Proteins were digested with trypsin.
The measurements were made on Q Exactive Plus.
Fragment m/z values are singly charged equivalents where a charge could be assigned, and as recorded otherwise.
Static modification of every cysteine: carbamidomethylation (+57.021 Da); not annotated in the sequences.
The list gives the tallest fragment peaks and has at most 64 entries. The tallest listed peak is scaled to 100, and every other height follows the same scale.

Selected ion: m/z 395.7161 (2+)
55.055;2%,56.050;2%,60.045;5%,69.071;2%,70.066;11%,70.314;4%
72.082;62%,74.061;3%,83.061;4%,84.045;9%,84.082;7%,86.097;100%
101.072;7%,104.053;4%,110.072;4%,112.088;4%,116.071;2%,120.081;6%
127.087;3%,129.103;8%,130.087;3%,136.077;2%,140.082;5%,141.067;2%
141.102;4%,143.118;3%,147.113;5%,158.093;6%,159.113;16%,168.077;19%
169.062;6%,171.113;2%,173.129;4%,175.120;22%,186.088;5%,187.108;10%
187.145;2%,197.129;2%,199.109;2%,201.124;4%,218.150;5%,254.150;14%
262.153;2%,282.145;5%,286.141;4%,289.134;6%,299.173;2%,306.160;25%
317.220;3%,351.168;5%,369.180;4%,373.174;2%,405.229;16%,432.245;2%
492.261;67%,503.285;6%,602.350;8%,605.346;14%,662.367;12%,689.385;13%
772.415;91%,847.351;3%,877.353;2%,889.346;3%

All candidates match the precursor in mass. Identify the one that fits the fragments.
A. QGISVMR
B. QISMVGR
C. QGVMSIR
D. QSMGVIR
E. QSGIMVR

Answer: A, QGISVMR. Match counts for b and y ions: 8 for A, 2 for B, 4 for C, 2 for D and 3 for E.

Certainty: 99%
Fragment assignments: 175.120 (y1 +R), 306.160 (y2 +M), 405.229 (y3 +V), 492.261 (y4 +S), 605.346 (y5 +I), 662.367 (y6 +G), 186.088 (b2 +QG), 299.173 (b3 +I), 289.134 (y2-NH3), 168.077 (b2-H2O), 169.062 (b2-NH3), 282.145 (b3-NH3), 369.180 (b4-NH3), 101.072 (a1), 158.093 (a2), 143.118 (internal GI-CO), 159.113 (internal SV-CO), 171.113 (internal GI), 173.129 (internal IS-CO), 187.108 (internal SV), 201.124 (internal IS), 60.045 (imm S), 72.082 (imm V), 84.045 (imm Q-NH3), 86.097 (imm L/I), 104.053 (imm M), 112.088 (imm R-NH3)